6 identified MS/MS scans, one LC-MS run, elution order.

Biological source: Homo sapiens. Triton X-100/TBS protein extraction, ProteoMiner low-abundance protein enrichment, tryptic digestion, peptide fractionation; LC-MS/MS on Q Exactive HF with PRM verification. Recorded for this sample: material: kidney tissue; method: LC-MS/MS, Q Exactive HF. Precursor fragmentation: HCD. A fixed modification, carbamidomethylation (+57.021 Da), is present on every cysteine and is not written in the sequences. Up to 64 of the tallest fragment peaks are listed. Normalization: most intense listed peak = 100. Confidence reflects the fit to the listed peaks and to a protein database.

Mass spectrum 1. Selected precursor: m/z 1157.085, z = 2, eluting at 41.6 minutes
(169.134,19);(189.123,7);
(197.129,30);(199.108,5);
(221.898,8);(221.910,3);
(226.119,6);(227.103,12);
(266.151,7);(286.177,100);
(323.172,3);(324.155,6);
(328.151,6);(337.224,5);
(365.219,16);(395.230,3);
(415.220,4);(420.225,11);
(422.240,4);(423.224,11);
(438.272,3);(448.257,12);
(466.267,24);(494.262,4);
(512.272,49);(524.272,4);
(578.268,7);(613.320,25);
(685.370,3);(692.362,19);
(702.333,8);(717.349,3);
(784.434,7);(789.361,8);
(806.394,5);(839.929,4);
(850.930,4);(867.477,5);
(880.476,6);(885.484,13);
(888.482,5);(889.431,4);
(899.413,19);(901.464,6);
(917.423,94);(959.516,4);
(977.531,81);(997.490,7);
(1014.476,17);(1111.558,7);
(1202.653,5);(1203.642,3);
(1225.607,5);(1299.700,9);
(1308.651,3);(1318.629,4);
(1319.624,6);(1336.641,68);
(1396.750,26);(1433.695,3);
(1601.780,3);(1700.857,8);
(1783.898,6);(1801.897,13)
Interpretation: GGPQPQHSQPPPQPPAVTPEPVA (confidence 99%)
Modifications: none
Calculated mass: 2312.1549 Da
Intensity explained: 85%
Protein match: Large proline-rich protein BAG6 (BAG6, P46379)
Species: Homo sapiens
Fragment assignments:
(169.134,19) (internal PV-CO);(189.123,7) (y2+);
(197.129,30) (internal PV);(199.108,5) (internal TP);
(221.898,8) (n/a);(221.910,3) (n/a);
(226.119,6) (internal PQ);(227.103,12) (internal PE);
(266.151,7) (internal PPA);(286.177,100) (y3+);
(323.172,3) (internal PQP);(324.155,6) (internal PEP);
(328.151,6) (internal TPE);(337.224,5) (n/a);
(365.219,16) (internal PPAV);(395.230,3) (n/a);
(415.220,4) (y4+);(420.225,11) (internal QPPP);
(422.240,4) (n/a);(423.224,11) (internal PEPV);
(438.272,3) (n/a);(448.257,12) (n/a);
(466.267,24) (internal PPAVT);(494.262,4) (y5-H2O+);
(512.272,49) (y5+);(524.272,4) (n/a);
(578.268,7) (internal PQHSQ);(613.320,25) (y6+);
(685.370,3) (n/a);(692.362,19) (n/a);
(702.333,8) (b7+);(717.349,3) (b14++);
(784.434,7) (n/a);(789.361,8) (b8+);
(806.394,5) (n/a);(839.929,4) (n/a);
(850.930,4) (b17++);(867.477,5) (n/a);
(880.476,6) (y9+);(885.484,13) (n/a);
(888.482,5) (n/a);(889.431,4) (a9+);
(899.413,19) (b9-H2O+);(901.464,6) (n/a);
(917.423,94) (b9+);(959.516,4) (y10-H2O+);
(977.531,81) (y10+);(997.490,7) (n/a);
(1014.476,17) (b10+);(1111.558,7) (n/a);
(1202.653,5) (y12+);(1203.642,3) (n/a);
(1225.607,5) (n/a);(1299.700,9) (y13+);
(1308.651,3) (a13+);(1318.629,4) (b13-H2O+);
(1319.624,6) (b13-NH3+);(1336.641,68) (b13+);
(1396.750,26) (y14+);(1433.695,3) (b14+);
(1601.780,3) (b16+);(1700.857,8) (b17+);
(1783.898,6) (b18-H2O+);(1801.897,13) (b18+)

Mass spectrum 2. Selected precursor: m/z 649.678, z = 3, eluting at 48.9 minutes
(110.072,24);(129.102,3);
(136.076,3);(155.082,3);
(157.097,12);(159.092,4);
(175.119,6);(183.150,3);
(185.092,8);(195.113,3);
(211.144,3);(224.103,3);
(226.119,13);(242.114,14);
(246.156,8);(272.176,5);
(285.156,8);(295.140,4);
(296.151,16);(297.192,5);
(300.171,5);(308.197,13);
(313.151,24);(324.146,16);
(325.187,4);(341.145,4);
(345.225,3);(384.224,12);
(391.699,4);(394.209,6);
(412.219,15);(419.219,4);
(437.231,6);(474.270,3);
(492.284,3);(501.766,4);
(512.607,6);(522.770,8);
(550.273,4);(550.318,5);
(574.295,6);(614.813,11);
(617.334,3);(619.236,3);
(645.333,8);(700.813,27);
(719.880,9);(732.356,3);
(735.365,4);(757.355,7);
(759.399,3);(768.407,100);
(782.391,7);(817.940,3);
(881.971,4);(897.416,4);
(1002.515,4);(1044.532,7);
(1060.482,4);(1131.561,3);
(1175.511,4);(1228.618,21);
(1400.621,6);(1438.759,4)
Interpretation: SPGAVPPLPSPSKEEEGLR (confidence 99%)
Modifications: none
Calculated mass: 1946.0109 Da
Intensity explained: 62%
Protein match: Dynactin subunit 1 (DCTN1, Q14203)
Species: Homo sapiens
Fragment assignments:
(110.072,24) (n/a);(129.102,3) (n/a);
(136.076,3) (n/a);(155.082,3) (internal PG);
(157.097,12) (a2+);(159.092,4) (n/a);
(175.119,6) (y1+);(183.150,3) (internal PL-CO);
(185.092,8) (b2+);(195.113,3) (internal PP);
(211.144,3) (internal PL);(224.103,3) (b3-H2O+);
(226.119,13) (internal PGA);(242.114,14) (b3+);
(246.156,8) (n/a);(272.176,5) (n/a);
(285.156,8) (a4+);(295.140,4) (b4-H2O+);
(296.151,16) (n/a);(297.192,5) (n/a);
(300.171,5) (n/a);(308.197,13) (internal PPL);
(313.151,24) (b4+);(324.146,16) (n/a);
(325.187,4) (internal PGAV);(341.145,4) (n/a);
(345.225,3) (y3+);(384.224,12) (a5+);
(391.699,4) (n/a);(394.209,6) (b5-H2O+);
(412.219,15) (b5+);(419.219,4) (n/a);
(437.231,6) (n/a);(474.270,3) (y4+);
(492.284,3) (internal PPLPS);(501.766,4) (n/a);
(512.607,6) (n/a);(522.770,8) (y9++);
(550.273,4) (n/a);(550.318,5) (n/a);
(574.295,6) (n/a);(614.813,11) (y11++);
(617.334,3) (n/a);(619.236,3) (n/a);
(645.333,8) (n/a);(700.813,27) (n/a);
(719.880,9) (y13++);(732.356,3) (y6+);
(735.365,4) (n/a);(757.355,7) (n/a);
(759.399,3) (y14-H2O++);(768.407,100) (y14++);
(782.391,7) (n/a);(817.940,3) (y15++);
(881.971,4) (y17++);(897.416,4) (n/a);
(1002.515,4) (n/a);(1044.532,7) (y9+);
(1060.482,4) (n/a);(1131.561,3) (y10+);
(1175.511,4) (n/a);(1228.618,21) (y11+);
(1400.621,6) (n/a);(1438.759,4) (y13+)
Probably co-isolated: HWILPQDYDHAQAEAR/3 at m/z 650.65, with 246.156 y2+, 324.146 b2+, 437.231 b3+, 550.318 b4+, 574.295 y5+, 645.333 y6+, 782.391 y7+, 897.416 y8+, 1060.482 y9+, 1175.511 y10+, 1400.621 y12+

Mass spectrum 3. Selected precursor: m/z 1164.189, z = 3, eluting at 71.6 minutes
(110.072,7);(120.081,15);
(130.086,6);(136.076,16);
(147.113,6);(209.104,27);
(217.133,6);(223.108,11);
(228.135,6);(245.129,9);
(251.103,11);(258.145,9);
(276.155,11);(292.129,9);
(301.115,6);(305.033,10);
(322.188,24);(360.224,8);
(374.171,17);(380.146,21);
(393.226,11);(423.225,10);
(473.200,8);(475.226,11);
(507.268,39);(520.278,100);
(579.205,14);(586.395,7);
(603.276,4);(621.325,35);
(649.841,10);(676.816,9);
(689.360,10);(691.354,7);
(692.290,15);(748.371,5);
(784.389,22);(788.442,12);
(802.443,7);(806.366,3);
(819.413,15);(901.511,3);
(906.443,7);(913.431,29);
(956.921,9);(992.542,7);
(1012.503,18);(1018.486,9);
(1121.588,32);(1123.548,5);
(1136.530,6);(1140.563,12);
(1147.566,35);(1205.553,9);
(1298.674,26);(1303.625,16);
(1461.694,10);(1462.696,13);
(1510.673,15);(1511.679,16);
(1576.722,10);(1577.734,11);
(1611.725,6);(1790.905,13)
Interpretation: (+42.01)-HIANPSGASTECFVTDNADGTYQVEYTPFEK (confidence 90%)
Modifications: acetylation on the N-terminus
Calculated mass: 3489.5307 Da
Intensity explained: 42%
Protein match: Filamin-B (FLNB, O75369)
Species: Homo sapiens
Fragment assignments:
(110.072,7) (imm. H);(120.081,15) (imm. F);
(130.086,6) (y1-NH3+);(136.076,16) (imm. Y);
(147.113,6) (y1+);(209.104,27) (n/a);
(217.133,6) (n/a);(223.108,11) (n/a);
(228.135,6) (n/a);(245.129,9) (n/a);
(251.103,11) (n/a);(258.145,9) (y2-H2O+);
(276.155,11) (y2+);(292.129,9) (n/a);
(301.115,6) (internal DNA);(305.033,10) (n/a);
(322.188,24) (n/a);(360.224,8) (n/a);
(374.171,17) (internal PFE);(380.146,21) (n/a);
(393.226,11) (n/a);(423.225,10) (y3+);
(473.200,8) (n/a);(475.226,11) (n/a);
(507.268,39) (n/a);(520.278,100) (y4+);
(579.205,14) (n/a);(586.395,7) (n/a);
(603.276,4) (n/a);(621.325,35) (y5+);
(649.841,10) (n/a);(676.816,9) (n/a);
(689.360,10) (n/a);(691.354,7) (n/a);
(692.290,15) (n/a);(748.371,5) (n/a);
(784.389,22) (y6+);(788.442,12) (n/a);
(802.443,7) (n/a);(806.366,3) (n/a);
(819.413,15) (n/a);(901.511,3) (n/a);
(906.443,7) (n/a);(913.431,29) (y7+);
(956.921,9) (n/a);(992.542,7) (n/a);
(1012.503,18) (y8+);(1018.486,9) (n/a);
(1121.588,32) (n/a);(1123.548,5) (n/a);
(1136.530,6) (n/a);(1140.563,12) (y9+);
(1147.566,35) (n/a);(1205.553,9) (n/a);
(1298.674,26) (n/a);(1303.625,16) (y10+);
(1461.694,10) (y12+);(1462.696,13) (y12+ isotope);
(1510.673,15) (n/a);(1511.679,16) (n/a);
(1576.722,10) (y13+);(1577.734,11) (y13+ isotope);
(1611.725,6) (n/a);(1790.905,13) (n/a)

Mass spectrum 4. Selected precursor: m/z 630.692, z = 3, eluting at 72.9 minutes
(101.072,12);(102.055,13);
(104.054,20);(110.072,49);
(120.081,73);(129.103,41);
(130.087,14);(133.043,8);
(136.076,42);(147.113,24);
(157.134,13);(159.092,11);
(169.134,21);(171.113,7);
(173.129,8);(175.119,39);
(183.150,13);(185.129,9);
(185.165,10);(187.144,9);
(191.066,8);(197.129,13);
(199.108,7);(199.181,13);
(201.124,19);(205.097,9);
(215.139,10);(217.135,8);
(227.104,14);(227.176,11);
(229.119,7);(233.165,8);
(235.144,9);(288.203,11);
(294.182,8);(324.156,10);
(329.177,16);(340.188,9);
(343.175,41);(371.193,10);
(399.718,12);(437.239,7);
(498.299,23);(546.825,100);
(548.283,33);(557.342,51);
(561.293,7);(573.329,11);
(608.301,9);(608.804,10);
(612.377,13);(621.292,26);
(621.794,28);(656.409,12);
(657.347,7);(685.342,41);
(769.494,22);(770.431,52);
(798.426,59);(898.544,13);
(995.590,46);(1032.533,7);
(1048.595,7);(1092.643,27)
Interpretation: RDYLHLPPEIVPATLR (confidence 99%)
Modifications: none
Calculated mass: 1889.0523 Da
Intensity explained: 61%
Protein match: Small ribosomal subunit protein eS10 (RPS10, P46783)
Species: Homo sapiens
Fragment assignments:
(101.072,12) (n/a);(102.055,13) (imm. E);
(104.054,20) (n/a);(110.072,49) (imm. H);
(120.081,73) (n/a);(129.103,41) (n/a);
(130.087,14) (n/a);(133.043,8) (n/a);
(136.076,42) (imm. Y);(147.113,24) (n/a);
(157.134,13) (n/a);(159.092,11) (n/a);
(169.134,21) (internal VP-CO);(171.113,7) (n/a);
(173.129,8) (n/a);(175.119,39) (y1+);
(183.150,13) (n/a);(185.129,9) (n/a);
(185.165,10) (n/a);(187.144,9) (internal TL-CO);
(191.066,8) (n/a);(197.129,13) (internal VP);
(199.108,7) (internal PE-CO);(199.181,13) (n/a);
(201.124,19) (n/a);(205.097,9) (n/a);
(215.139,10) (internal TL);(217.135,8) (n/a);
(227.104,14) (internal PE);(227.176,11) (n/a);
(229.119,7) (n/a);(233.165,8) (n/a);
(235.144,9) (n/a);(288.203,11) (y2+);
(294.182,8) (n/a);(324.156,10) (internal PPE);
(329.177,16) (n/a);(340.188,9) (internal PEI);
(343.175,41) (b5++);(371.193,10) (n/a);
(399.718,12) (b6++);(437.239,7) (internal LPPE);
(498.299,23) (y9++);(546.825,100) (y10++);
(548.283,33) (b4+);(557.342,51) (y5+);
(561.293,7) (b9++);(573.329,11) (n/a);
(608.301,9) (n/a);(608.804,10) (n/a);
(612.377,13) (n/a);(621.292,26) (n/a);
(621.794,28) (n/a);(656.409,12) (y6+);
(657.347,7) (a5+);(685.342,41) (b5+);
(769.494,22) (y7+);(770.431,52) (a6+);
(798.426,59) (b6+);(898.544,13) (y8+);
(995.590,46) (y9+);(1032.533,7) (n/a);
(1048.595,7) (n/a);(1092.643,27) (y10+)

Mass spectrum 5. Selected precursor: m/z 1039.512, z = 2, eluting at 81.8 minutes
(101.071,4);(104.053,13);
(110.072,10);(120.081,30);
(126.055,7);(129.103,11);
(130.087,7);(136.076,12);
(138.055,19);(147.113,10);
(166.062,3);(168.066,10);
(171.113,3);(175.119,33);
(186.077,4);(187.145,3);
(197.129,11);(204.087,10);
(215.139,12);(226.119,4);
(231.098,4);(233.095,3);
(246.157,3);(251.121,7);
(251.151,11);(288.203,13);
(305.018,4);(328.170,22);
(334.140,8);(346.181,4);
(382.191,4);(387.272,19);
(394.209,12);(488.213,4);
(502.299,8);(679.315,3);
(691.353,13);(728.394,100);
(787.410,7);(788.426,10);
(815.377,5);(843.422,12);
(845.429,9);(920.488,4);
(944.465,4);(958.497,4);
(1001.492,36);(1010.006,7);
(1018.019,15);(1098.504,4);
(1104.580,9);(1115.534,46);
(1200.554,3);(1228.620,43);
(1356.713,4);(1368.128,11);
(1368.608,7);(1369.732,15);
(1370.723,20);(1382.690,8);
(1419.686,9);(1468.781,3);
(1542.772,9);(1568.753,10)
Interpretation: LTMFGEK(+43.01)LNGTDPEDVIR (confidence 90%) / (+43.01)-LTMFGEKLNGTDPEDVIR (confidence 5%)
Too few site-determining ions to place the modification firmly.
Modifications: carbamylation on K7
Calculated mass: 2077.0150 Da
Intensity explained: 59%
Fragment assignments, taking the likeliest candidate:
(101.071,4) (n/a);(104.053,13) (imm. M);
(110.072,10) (n/a);(120.081,30) (imm. F);
(126.055,7) (n/a);(129.103,11) (n/a);
(130.087,7) (n/a);(136.076,12) (n/a);
(138.055,19) (n/a);(147.113,10) (n/a);
(166.062,3) (n/a);(168.066,10) (n/a);
(171.113,3) (n/a);(175.119,33) (y1+);
(186.077,4) (n/a);(187.145,3) (a2+);
(197.129,11) (b2-H2O+);(204.087,10) (n/a);
(215.139,12) (b2+);(226.119,4) (n/a);
(231.098,4) (n/a);(233.095,3) (internal TM);
(246.157,3) (n/a);(251.121,7) (n/a);
(251.151,11) (n/a);(288.203,13) (y2+);
(305.018,4) (n/a);(328.170,22) (b3-H2O+);
(334.140,8) (internal FGE);(346.181,4) (b3+);
(382.191,4) (n/a);(387.272,19) (y3+);
(394.209,12) (n/a);(488.213,4) (n/a);
(502.299,8) (y4+);(679.315,3) (b6+);
(691.353,13) (y12-H2O++);(728.394,100) (y6+);
(787.410,7) (n/a);(788.426,10) (n/a);
(815.377,5) (n/a);(843.422,12) (y7+);
(845.429,9) (n/a);(920.488,4) (n/a);
(944.465,4) (y8+);(958.497,4) (n/a);
(1001.492,36) (y9+);(1010.006,7) (n/a);
(1018.019,15) (n/a);(1098.504,4) (y10-NH3+);
(1104.580,9) (n/a);(1115.534,46) (y10+);
(1200.554,3) (n/a);(1228.620,43) (y11+);
(1356.713,4) (n/a);(1368.128,11) (n/a);
(1368.608,7) (n/a);(1369.732,15) (n/a);
(1370.723,20) (n/a);(1382.690,8) (y12-NH3+);
(1419.686,9) (n/a);(1468.781,3) (n/a);
(1542.772,9) (n/a);(1568.753,10) (y14-NH3+)

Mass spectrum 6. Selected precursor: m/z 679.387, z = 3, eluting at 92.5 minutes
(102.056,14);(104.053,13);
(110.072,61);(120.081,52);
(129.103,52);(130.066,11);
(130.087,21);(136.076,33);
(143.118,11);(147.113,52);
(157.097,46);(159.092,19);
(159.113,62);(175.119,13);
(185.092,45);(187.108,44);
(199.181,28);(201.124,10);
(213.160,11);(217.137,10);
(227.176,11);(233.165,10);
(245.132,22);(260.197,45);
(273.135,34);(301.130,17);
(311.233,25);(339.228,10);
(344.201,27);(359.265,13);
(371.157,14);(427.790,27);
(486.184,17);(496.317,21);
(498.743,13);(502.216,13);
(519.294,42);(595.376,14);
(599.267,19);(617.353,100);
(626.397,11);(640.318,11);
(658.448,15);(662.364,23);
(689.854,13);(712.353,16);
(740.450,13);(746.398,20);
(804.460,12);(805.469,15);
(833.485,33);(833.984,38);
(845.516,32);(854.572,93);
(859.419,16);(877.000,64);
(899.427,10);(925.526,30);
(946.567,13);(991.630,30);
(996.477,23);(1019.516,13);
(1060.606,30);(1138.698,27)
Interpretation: VSPSGEDLIFHPVSVLVLK (confidence 99%)
Modifications: none
Calculated mass: 2035.1354 Da
Intensity explained: 67%
Protein match: Bridge-like lipid transfer protein family member 3A (BLTP3A, Q6BDS2)
Species: Homo sapiens
Fragment assignments:
(102.056,14) (imm. E);(104.053,13) (n/a);
(110.072,61) (imm. H);(120.081,52) (imm. F);
(129.103,52) (y1-H2O+);(130.066,11) (n/a);
(130.087,21) (y1-NH3+);(136.076,33) (n/a);
(143.118,11) (n/a);(147.113,52) (y1+);
(157.097,46) (internal SP-CO);(159.092,19) (n/a);
(159.113,62) (a2+);(175.119,13) (n/a);
(185.092,45) (internal SP);(187.108,44) (b2+);
(199.181,28) (internal LI-CO);(201.124,10) (n/a);
(213.160,11) (internal VL);(217.137,10) (n/a);
(227.176,11) (internal LI);(233.165,10) (n/a);
(245.132,22) (n/a);(260.197,45) (y2+);
(273.135,34) (n/a);(301.130,17) (n/a);
(311.233,25) (n/a);(339.228,10) (n/a);
(344.201,27) (n/a);(359.265,13) (y3+);
(371.157,14) (internal PSGE);(427.790,27) (y8++);
(486.184,17) (internal PSGED);(496.317,21) (y9++);
(498.743,13) (n/a);(502.216,13) (n/a);
(519.294,42) (n/a);(595.376,14) (n/a);
(599.267,19) (internal PSGEDL);(617.353,100) (y17+++);
(626.397,11) (y11++);(640.318,11) (b12++);
(658.448,15) (y6+);(662.364,23) (n/a);
(689.854,13) (b13++);(712.353,16) (n/a);
(740.450,13) (y13++);(746.398,20) (n/a);
(804.460,12) (n/a);(805.469,15) (n/a);
(833.485,33) (y15++);(833.984,38) (y15++ isotope);
(845.516,32) (n/a);(854.572,93) (y8+);
(859.419,16) (n/a);(877.000,64) (y16++);
(899.427,10) (n/a);(925.526,30) (y17++);
(946.567,13) (n/a);(991.630,30) (y9+);
(996.477,23) (n/a);(1019.516,13) (n/a);
(1060.606,30) (n/a);(1138.698,27) (y10+)